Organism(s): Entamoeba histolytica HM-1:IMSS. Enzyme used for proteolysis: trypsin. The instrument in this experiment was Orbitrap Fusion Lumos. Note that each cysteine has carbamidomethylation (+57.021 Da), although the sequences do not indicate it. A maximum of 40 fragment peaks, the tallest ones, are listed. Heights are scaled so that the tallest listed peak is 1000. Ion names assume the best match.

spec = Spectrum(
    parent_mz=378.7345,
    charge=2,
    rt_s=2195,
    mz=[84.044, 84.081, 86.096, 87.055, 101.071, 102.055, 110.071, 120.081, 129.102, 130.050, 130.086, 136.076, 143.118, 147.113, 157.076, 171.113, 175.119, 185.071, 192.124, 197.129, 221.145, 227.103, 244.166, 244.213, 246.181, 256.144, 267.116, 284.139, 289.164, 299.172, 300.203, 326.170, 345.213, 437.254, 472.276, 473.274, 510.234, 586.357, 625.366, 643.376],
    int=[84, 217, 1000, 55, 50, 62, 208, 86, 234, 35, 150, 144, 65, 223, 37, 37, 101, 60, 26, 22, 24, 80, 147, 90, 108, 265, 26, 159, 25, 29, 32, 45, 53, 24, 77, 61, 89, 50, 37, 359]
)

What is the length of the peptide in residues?
Number of residues: 7.

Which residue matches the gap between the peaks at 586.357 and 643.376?
Peak-to-peak difference 57.019; matches glycine (G), residue mass 57.021.

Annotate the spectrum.
mz,ion
84.044,imm Q-NH3
84.081,imm K-NH3
86.096,imm L/I
101.071,imm Q
129.102,y1-H2O
130.086,y1-NH3
143.118,a2
147.113,y1
171.113,b2
244.166,y2
299.172,int(GIQ)
345.213,y3
473.274,y4
586.357,y5
625.366,y6-H2O
643.376,y6

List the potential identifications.
LGIQTPK - 0.99

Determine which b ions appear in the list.
b2.

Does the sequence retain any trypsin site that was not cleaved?
There are none.

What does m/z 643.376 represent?
Assignment for m/z 643.376: y6, i.e. the last 6 residues (GIQTPK), charge 1+.

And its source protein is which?
26S protease regulatory subunit, putative (EHI_053020, C4M3C0), residues 198 to 204.